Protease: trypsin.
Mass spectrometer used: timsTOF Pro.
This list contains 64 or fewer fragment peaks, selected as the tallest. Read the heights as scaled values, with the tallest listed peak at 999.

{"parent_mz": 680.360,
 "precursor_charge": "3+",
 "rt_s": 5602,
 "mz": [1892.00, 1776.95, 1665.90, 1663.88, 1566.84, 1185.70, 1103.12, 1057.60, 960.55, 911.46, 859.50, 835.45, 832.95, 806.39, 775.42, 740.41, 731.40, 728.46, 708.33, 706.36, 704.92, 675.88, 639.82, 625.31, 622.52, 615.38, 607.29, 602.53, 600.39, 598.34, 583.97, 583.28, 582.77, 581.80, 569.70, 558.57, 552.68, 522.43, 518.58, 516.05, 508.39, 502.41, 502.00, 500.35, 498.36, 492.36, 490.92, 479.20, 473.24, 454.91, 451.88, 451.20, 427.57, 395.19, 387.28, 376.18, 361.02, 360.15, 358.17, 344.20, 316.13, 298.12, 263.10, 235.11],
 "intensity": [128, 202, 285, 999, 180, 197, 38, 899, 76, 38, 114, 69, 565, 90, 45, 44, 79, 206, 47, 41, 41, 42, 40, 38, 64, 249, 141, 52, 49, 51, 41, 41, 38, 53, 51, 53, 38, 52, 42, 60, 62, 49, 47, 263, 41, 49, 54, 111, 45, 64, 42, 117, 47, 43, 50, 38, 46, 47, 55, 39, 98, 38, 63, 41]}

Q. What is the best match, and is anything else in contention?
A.
* FDLPSMYKPTMLDLVLR, probability 0.99

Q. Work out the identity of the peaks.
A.
500.35 y4
615.38 y5 +D
728.46 y6 +L
859.50 y7 +M
960.55 y8 +T
1057.60 y9 +P
1185.70 y10 +K
740.41 y12++ +MY
1566.84 y13 +S
1663.88 y14 +P
1776.95 y15 +L
1892.00 y16 +D
263.10 b2 +FD
376.18 b3 +L
473.24 b4 +P
731.40 y12-H2O++
358.17 b3-H2O
235.11 a2
316.13 int PSM
479.20 int PSMY
607.29 int PSMYK

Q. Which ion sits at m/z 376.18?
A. m/z 376.18, ion b3, the first 3 residues (FDL), charge 1+.

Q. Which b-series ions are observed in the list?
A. b2, b3 and b4.